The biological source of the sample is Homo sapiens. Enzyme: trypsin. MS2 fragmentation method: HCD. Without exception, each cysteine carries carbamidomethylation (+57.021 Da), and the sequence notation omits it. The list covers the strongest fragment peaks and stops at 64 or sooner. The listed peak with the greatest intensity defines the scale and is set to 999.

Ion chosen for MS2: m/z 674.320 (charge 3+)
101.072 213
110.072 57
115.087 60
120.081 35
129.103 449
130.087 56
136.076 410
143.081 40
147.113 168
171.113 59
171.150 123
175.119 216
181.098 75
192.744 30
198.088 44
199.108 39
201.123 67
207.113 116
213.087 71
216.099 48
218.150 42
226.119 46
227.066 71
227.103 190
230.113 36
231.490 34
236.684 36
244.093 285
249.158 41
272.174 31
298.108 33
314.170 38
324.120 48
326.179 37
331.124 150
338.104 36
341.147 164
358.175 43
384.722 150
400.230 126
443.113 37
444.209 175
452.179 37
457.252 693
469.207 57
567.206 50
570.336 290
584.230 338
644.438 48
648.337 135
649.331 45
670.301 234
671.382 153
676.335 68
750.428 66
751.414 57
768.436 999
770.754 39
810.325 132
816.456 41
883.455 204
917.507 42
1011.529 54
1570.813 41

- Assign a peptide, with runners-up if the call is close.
  LSQDPEPDQQDPTLGGPAR
Confidence in the match: 90%

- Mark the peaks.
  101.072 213 Q immonium
110.072 57 unknown
115.087 60 unknown
120.081 35 unknown
129.103 449 unknown
130.087 56 unknown
136.076 410 unknown
143.081 40 unknown
147.113 168 unknown
171.113 59 int. LG
171.150 123 unknown
175.119 216 y1
181.098 75 int. PT-H2O
192.744 30 unknown
198.088 44 int. SQ-H2O
199.108 39 int. PT
201.123 67 b2
207.113 116 unknown
213.087 71 int. DP
216.099 48 int. SQ
218.150 42 unknown
226.119 46 int. GPA
227.066 71 unknown
227.103 190 int. PE
230.113 36 unknown
231.490 34 unknown
236.684 36 unknown
244.093 285 int. QD
249.158 41 unknown
272.174 31 unknown
298.108 33 unknown
314.170 38 unknown
324.120 48 unknown
326.179 37 y3-NH3
331.124 150 int. SQD
338.104 36 unknown
341.147 164 int. QDP
358.175 43 unknown
384.722 150 y8^2
400.230 126 y4
443.113 37 unknown
444.209 175 b4
452.179 37 unknown
457.252 693 y5
469.207 57 int. PDQQ
567.206 50 unknown
570.336 290 y6
584.230 338 int. PDQQD
644.438 48 unknown
648.337 135 unknown
649.331 45 unknown
670.301 234 b6
671.382 153 y7
676.335 68 y13^2
750.428 66 y8-H2O
751.414 57 y8-NH3
768.436 999 y8
770.754 39 unknown
810.325 132 unknown
816.456 41 unknown
883.455 204 y9
917.507 42 unknown
1011.529 54 y10
1570.813 41 unknown